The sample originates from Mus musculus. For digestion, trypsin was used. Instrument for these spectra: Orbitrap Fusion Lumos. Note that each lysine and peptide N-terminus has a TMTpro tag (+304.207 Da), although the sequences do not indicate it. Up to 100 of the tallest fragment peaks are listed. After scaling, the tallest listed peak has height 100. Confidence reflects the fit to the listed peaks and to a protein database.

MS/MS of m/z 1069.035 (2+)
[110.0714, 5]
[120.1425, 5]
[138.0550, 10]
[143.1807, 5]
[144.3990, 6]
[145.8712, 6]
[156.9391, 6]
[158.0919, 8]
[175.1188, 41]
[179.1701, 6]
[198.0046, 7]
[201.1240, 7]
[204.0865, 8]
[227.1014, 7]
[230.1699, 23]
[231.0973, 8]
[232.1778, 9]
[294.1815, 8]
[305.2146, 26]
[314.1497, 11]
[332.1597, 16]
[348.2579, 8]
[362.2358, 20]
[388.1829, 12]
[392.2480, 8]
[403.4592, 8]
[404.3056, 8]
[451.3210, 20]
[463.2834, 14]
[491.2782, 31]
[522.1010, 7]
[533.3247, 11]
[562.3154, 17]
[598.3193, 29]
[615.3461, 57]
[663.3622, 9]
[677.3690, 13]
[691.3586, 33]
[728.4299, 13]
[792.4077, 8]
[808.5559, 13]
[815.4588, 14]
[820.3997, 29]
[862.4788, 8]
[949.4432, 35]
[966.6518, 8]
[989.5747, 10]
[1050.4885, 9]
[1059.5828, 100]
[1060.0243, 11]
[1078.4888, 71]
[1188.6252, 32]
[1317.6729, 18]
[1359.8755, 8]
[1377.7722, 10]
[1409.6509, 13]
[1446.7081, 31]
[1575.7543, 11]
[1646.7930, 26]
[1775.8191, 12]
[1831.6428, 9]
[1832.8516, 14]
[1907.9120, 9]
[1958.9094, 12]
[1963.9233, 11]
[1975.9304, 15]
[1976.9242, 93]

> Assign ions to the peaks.
158.0919 [y1-NH3], 175.1188 [y1], 201.1240 [int(SL)], 227.1014 [int(EP)], 231.0973 [int(TE)], 305.2146 [tag ion], 314.1497 [int(PFS-H2O)], 332.1597 [int(PFS)], 362.2358 [b1], 388.1829 [y3-NH3], 463.2834 [a2], 491.2782 [b2], 562.3154 [b3], 598.3193 [y5-NH3], 615.3461 [y5], 663.3622 [a4], 691.3586 [b4], 728.4299 [y6], 792.4077 [a5], 815.4588 [y7], 820.3997 [b5], 949.4432 [b6], 1050.4885 [a7], 1059.5828 [y9], 1060.0243 [p-H2O²⁺], 1078.4888 [b7], 1188.6252 [y10], 1317.6729 [y11], 1409.6509 [b10], 1446.7081 [y12], 1575.7543 [y13], 1646.7930 [y14], 1775.8191 [y15]

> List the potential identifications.
GEAEEEEPFSLPLTER [confident]

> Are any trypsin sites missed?
There are none.

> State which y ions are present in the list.
y1, y5, y6, y7, y9, y10, y11, y12, y13, y14 and y15.